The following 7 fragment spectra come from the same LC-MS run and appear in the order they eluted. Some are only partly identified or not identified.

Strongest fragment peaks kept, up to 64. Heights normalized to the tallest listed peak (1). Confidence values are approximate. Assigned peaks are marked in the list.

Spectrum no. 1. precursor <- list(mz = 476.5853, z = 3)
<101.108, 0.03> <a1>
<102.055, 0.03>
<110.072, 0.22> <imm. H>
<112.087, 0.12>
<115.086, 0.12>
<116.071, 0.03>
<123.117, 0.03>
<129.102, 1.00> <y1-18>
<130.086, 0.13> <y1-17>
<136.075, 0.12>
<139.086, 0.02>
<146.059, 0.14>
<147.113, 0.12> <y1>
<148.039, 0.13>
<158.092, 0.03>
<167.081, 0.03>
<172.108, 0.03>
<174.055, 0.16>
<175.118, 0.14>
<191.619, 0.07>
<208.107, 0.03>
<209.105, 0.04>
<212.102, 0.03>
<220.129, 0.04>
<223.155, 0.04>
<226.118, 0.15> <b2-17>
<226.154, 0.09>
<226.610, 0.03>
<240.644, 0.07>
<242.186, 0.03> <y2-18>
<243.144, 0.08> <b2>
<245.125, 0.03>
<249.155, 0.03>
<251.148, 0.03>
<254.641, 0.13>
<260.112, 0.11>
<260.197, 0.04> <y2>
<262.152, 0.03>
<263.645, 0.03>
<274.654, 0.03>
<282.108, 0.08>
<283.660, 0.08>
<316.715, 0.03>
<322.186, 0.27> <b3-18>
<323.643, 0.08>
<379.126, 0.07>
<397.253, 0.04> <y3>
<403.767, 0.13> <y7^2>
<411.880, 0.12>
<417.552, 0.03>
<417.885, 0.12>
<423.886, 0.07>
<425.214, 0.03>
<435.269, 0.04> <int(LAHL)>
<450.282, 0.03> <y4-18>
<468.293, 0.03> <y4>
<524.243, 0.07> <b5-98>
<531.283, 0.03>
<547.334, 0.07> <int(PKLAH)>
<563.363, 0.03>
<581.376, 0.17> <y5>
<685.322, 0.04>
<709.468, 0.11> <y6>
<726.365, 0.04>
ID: KNPS[Phospho]DPKLAHLK
Estimated confidence: confident, 99%
Share of listed intensity explained: 49% | Bond coverage: 8 of 11 | From protein: Delta(14)-sterol reductase LBR (LBR, Q14739) | Position in protein: 513-524

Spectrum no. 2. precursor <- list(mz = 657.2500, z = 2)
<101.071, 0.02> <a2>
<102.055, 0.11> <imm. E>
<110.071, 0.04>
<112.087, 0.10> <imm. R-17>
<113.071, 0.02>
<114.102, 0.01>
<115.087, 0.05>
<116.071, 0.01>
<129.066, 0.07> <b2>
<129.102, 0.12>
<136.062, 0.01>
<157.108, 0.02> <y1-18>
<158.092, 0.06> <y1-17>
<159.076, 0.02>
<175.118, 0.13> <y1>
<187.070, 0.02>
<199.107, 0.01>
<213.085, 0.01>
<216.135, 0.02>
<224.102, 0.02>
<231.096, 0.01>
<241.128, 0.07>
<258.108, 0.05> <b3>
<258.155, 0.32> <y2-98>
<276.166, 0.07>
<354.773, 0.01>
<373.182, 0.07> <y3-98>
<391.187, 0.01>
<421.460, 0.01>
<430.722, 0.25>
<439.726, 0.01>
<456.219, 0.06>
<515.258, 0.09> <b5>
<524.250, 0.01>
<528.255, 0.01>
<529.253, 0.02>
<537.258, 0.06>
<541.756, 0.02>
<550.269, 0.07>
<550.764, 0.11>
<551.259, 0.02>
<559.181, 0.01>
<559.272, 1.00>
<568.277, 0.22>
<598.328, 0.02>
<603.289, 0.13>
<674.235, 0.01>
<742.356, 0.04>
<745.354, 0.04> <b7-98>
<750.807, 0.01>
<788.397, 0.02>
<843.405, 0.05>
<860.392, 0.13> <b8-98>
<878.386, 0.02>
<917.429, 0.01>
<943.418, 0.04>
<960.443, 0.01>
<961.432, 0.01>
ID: AGETRFT[Phospho]DT[Phospho]R
Estimated confidence: probable, 90%
Also possible: AGET[Phospho]RFTDT[Phospho]R, unlikely, 10%
The peaks do not settle the modification site.
Share of listed intensity explained: 30% | Bond coverage: 4 of 9 | From protein: Elongation factor 2 (EEF2, P13639) | Position in protein: 51-60

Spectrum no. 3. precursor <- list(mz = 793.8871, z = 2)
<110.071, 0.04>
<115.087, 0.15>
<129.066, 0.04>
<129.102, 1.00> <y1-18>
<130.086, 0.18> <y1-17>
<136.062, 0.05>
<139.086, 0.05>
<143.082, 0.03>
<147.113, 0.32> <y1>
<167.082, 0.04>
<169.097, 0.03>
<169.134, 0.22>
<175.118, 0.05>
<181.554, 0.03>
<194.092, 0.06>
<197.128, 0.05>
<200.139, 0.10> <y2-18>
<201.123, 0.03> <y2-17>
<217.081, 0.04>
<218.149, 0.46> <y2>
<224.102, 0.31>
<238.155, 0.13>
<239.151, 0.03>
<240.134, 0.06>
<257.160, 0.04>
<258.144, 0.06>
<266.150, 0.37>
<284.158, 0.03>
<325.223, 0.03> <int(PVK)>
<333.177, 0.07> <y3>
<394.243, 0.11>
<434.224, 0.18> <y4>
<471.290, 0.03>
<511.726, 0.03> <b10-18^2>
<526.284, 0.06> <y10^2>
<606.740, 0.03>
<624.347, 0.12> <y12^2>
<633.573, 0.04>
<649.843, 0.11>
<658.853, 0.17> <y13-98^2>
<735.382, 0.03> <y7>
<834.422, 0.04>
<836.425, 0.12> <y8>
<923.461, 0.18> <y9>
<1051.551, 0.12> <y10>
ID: ATS[Phospho]PVKSTTSITDAK
Estimated confidence: confident, 98%
Share of listed intensity explained: 59% | Bond coverage: 9 of 14 | From protein: Anillin (ANLN, Q9NQW6) | Position in protein: 293-307

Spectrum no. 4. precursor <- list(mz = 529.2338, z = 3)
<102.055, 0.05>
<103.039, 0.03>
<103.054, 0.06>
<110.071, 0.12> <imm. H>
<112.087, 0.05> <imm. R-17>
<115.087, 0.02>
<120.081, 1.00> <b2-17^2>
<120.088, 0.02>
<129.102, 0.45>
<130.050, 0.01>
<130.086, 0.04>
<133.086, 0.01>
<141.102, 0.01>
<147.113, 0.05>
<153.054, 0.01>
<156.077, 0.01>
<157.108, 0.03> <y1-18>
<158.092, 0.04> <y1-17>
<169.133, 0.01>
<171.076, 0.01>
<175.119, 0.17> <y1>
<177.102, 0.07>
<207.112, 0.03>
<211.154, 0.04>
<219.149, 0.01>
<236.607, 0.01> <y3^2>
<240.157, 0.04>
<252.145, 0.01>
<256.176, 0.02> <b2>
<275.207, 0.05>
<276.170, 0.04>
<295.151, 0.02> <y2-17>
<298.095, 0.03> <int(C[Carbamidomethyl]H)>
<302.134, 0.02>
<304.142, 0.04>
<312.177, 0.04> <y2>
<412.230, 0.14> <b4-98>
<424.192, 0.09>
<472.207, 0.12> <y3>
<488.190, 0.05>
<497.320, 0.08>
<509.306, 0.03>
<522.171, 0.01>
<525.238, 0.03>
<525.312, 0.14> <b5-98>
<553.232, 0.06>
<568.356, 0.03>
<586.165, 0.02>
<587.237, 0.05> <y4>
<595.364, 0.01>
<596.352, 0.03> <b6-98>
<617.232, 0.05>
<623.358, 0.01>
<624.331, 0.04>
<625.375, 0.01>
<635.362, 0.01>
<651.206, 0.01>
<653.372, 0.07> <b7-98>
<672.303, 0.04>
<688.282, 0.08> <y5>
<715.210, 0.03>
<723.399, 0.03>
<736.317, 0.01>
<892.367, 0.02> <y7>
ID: RVSS[Phospho]LAGFTDC[Carbamidomethyl]HR
Estimated confidence: possible, 55%
Also possible: RVS[Phospho]SLAGFTDC[Carbamidomethyl]HR, unlikely, 35%
The peaks do not settle the modification site.
From protein: Transient receptor potential cation channel subfamily M member 7 (TRPM7, Q96QT4) | Position in protein: 1474-1486

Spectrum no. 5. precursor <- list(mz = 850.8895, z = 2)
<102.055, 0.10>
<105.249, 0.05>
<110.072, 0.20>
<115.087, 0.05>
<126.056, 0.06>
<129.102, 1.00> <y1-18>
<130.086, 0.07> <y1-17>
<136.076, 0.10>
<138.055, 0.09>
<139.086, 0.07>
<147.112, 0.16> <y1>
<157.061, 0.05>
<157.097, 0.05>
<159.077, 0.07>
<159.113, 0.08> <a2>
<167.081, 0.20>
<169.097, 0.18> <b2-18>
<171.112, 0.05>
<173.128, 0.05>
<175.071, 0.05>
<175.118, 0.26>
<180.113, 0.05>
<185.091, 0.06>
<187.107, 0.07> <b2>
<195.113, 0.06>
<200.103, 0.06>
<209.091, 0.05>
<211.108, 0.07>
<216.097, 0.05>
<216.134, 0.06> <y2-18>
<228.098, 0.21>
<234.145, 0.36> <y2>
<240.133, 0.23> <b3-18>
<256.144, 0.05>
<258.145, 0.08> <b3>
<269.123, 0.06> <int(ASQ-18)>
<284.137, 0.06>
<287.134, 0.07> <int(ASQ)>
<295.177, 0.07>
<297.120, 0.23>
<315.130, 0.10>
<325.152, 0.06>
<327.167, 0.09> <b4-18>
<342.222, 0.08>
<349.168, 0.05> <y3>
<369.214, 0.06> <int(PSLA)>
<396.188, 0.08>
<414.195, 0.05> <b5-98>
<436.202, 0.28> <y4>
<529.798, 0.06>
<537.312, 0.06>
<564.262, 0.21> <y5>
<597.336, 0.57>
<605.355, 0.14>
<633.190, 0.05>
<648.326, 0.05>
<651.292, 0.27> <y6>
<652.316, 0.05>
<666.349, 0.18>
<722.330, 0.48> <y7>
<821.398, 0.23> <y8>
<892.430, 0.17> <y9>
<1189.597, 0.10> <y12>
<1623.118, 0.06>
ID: VSASS[Phospho]PSLAVASQSDSK
Estimated confidence: likely, 80%
Also possible: VSAS[Phospho]SPSLAVASQSDSK, unlikely, 15%
The peaks do not settle the modification site.
From protein: Glucocorticoid receptor (NR3C1, P04150) | Position in protein: 41-57

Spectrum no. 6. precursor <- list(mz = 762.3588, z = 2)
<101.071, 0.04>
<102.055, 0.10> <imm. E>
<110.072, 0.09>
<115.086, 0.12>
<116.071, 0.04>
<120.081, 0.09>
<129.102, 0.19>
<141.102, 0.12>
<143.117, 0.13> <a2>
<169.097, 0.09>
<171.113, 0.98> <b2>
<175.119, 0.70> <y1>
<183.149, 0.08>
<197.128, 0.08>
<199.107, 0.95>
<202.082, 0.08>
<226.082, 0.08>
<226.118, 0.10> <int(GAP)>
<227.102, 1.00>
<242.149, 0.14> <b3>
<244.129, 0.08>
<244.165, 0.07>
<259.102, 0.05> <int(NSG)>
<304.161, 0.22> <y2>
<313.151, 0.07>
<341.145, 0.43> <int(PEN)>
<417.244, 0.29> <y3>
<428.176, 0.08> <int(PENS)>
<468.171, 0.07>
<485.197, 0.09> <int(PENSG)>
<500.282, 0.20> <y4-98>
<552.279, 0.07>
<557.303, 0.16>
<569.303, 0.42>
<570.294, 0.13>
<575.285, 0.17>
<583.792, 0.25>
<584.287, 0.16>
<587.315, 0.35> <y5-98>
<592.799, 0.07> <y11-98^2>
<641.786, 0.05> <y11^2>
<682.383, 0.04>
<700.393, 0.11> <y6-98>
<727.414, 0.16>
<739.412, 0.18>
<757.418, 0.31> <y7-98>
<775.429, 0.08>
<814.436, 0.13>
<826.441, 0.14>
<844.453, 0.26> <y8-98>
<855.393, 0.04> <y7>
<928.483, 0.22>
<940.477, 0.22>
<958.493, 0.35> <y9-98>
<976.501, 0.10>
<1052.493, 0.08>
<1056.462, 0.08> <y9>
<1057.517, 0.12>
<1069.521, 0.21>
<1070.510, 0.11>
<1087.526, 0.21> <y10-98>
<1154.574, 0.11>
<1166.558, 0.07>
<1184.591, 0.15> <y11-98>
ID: LGAPENSGIST[Phospho]LER
Estimated confidence: probable, 90%
Also possible: LGAPENSGIS[Phospho]TLER, unlikely, 10%
The peaks do not settle the modification site.
Share of listed intensity explained: 45% | Bond coverage: 7 of 13 | From protein: FERM, ARHGEF and pleckstrin domain-containing protein 1 (FARP1, Q9Y4F1) | Position in protein: 14-27

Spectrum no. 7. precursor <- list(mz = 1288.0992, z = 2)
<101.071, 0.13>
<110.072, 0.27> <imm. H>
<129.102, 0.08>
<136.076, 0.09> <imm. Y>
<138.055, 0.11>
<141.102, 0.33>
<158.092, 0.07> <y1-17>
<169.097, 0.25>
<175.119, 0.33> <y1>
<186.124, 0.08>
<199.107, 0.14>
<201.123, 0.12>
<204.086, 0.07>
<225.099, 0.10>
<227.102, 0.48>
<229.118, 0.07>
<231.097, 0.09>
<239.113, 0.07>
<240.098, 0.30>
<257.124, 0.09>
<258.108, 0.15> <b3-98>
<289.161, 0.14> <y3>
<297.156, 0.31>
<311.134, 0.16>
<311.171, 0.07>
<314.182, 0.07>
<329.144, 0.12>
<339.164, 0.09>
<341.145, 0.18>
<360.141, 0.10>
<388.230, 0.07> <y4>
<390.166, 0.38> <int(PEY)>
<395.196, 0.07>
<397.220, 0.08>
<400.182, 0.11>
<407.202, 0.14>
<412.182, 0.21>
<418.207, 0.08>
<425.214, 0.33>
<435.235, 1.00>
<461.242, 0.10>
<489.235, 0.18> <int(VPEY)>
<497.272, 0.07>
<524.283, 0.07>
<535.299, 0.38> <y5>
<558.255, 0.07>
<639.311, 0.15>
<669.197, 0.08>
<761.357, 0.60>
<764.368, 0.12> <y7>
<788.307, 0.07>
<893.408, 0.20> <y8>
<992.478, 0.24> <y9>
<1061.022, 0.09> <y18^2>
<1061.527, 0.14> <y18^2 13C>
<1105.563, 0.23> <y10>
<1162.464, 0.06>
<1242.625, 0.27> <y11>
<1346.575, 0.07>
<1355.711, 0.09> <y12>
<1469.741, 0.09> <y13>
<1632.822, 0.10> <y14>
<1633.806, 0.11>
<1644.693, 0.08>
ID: TSS[Phospho]VPEYVYNLHLVENDFVGGR
Estimated confidence: possible, 55%
Also possible: T[Phospho]SSVPEYVYNLHLVENDFVGGR, unlikely, 30%; TS[Phospho]SVPEYVYNLHLVENDFVGGR, unlikely, 15%
The peaks do not settle the modification site.
From protein: Plakophilin-2 (PKP2, Q99959) | Position in protein: 80-101

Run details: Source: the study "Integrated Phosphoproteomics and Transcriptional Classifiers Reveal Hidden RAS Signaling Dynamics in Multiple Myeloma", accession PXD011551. The sample analysed here came from Homo sapiens. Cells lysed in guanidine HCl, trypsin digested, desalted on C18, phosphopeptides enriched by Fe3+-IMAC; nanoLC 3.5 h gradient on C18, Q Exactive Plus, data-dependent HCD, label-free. Sample conditions: health: multiple myeloma; strain: MM.1S; extract: phosphopeptide enrichment (Fe3+-IMAC). The digesting enzyme was trypsin. The spectra come from Q Exactive Plus, and fragmentation was by HCD.